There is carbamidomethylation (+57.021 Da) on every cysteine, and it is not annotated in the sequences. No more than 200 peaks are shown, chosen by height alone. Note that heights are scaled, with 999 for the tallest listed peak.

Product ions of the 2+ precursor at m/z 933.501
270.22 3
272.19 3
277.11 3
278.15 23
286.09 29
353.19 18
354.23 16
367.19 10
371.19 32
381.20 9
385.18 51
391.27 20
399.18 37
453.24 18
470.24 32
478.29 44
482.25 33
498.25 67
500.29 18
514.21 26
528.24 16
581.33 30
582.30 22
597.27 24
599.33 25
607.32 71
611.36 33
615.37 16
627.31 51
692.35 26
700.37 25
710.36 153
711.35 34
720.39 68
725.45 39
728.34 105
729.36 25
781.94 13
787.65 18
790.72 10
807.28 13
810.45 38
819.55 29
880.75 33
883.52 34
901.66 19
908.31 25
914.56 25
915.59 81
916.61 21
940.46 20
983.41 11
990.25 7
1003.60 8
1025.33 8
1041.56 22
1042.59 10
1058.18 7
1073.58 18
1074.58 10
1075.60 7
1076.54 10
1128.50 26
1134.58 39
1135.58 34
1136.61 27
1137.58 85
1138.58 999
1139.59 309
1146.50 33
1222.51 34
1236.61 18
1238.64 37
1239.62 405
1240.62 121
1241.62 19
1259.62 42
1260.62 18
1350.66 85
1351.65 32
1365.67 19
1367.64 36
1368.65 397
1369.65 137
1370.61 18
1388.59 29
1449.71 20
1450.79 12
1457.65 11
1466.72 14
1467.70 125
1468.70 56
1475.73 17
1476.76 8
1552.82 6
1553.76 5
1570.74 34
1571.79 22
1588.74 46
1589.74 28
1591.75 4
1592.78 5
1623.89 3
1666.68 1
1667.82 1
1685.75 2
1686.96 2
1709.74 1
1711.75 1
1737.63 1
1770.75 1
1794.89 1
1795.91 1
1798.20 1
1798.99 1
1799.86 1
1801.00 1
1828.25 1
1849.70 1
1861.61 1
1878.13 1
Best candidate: LDGLVETPTGYIESLPR[Label:13C(6)], 0.99
Modified residues: a heavy SILAC label on R17; Molecular formula: C77[13C]6H134N20O28; Matched intensity: 74%; Bonds covered: 13 of 16; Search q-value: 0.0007; Protein's organism: Homo sapiens; Residues the ladder does not order: L1-D2, S14-L15, P16-R17
Fragment matches: y2 at 278.15; b3 at 286.09; a4 at 371.19; b4 at 399.18; a5 at 470.24; y4 at 478.29; b5 at 498.25; a6 at 599.33; y5 at 607.32; b6 at 627.31; a7 at 700.37; b7-H2O at 710.36; y6 at 720.39; b7 at 728.34; b7+i at 729.36; y15(2+) at 819.55; y7 at 883.52; y8 at 940.46; y9 at 1041.56; y9+i at 1042.59; b11-H2O at 1128.50; y10 at 1138.58; y10+i at 1139.59; b11 at 1146.50; y11-NH3 at 1222.51; y11 at 1239.62; y11+i at 1240.62; b12 at 1259.62; b12+i at 1260.62; y12-H2O at 1350.66; y12 at 1368.65; y12+i at 1369.65; b13 at 1388.59; y13 at 1467.70; y13+i at 1468.70; b15-H2O at 1570.74; b15 at 1588.74; b15+i at 1589.74

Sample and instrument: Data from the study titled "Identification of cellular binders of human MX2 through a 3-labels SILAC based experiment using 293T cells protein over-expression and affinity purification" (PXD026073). The sample material stems from Homo sapiens. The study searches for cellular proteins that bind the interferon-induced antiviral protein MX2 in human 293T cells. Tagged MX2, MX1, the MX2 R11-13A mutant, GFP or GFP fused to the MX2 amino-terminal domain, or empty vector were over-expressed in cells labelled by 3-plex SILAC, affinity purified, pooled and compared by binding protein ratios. Proteins were subjected to digestion with trypsin. MS used: LTQ Orbitrap Velos. Fragment masses are of low resolution, good to about 0.5 m/z.